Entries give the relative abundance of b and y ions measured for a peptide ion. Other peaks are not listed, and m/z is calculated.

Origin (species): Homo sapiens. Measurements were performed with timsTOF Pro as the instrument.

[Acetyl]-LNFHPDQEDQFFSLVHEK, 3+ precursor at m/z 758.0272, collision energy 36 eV
1413.607(328) "b11" | 1266.539(161) "b10" | 1249.621(238) "y10" |
1138.480(265) "b9" | 1134.594(70) "y9" | 1063.484(531) "b17++" |
1058.990(238) "y17++" | 1023.453(489) "b8" | 1006.536(839) "y8" |
998.963(524) "b16++" | 928.434(363) "y15++" | 894.410(168) "b7" |
859.905(342) "y14++" | 859.467(524) "y7" | 824.357(349) "b13++" |
766.352(77) "b6" | 712.399(999) "y6" | 707.307(433) "b11++" |
689.836(370) "y11++" | 633.773(573) "b10++" | 625.367(587) "y5" |
569.744(622) "b9++" | 567.801(412) "y9++" | 554.272(810) "b4" |
512.283(650) "y4" | 512.230(161) "b8++" | 503.771(426) "y8++" |
447.709(524) "b7++" | 430.237(880) "y7++" | 417.213(147) "b3" |
413.214(789) "y3" | 276.155(280) "y2" | 270.145(580) "b2"

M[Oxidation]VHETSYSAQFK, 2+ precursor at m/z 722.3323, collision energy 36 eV
1197.553(71) "y10" | 1060.495(999) "y9" | 1022.425(271) "b9" |
951.388(200) "b8" | 931.452(293) "y8" | 864.356(285) "b7" |
830.404(328) "y7" | 743.372(335) "y6" | 701.292(492) "b6" |
614.260(171) "b5" | 580.309(549) "y5" | 513.213(321) "b4" |
493.277(314) "y4" | 422.240(342) "y3" | 294.181(771) "y2"

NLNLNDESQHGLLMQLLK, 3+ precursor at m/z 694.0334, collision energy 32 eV
1511.789(77) "y13" | 1267.719(372) "y11" | 1222.545(207) "b11" |
1052.629(325) "y9" | 983.525(207) "y17++" | 926.983(999) "y16++" |
915.570(225) "y8" | 910.952(426) "b16++" | 900.406(142) "b8" |
869.961(384) "y15++" | 858.548(59) "y7" | 813.419(520) "y14++" |
756.398(284) "y13++" | 745.464(130) "y6" | 698.884(479) "y12++" |
634.363(284) "y11++" | 632.380(154) "y5" | 611.776(337) "b11++" |
590.847(360) "y10++" | 569.304(355) "b5" | 526.818(65) "y9++" |
501.340(420) "y4" | 458.288(148) "y8++" | 455.261(372) "b4" |
373.281(236) "y3" | 342.177(633) "b3" | 260.197(372) "y2" |
228.134(360) "b2"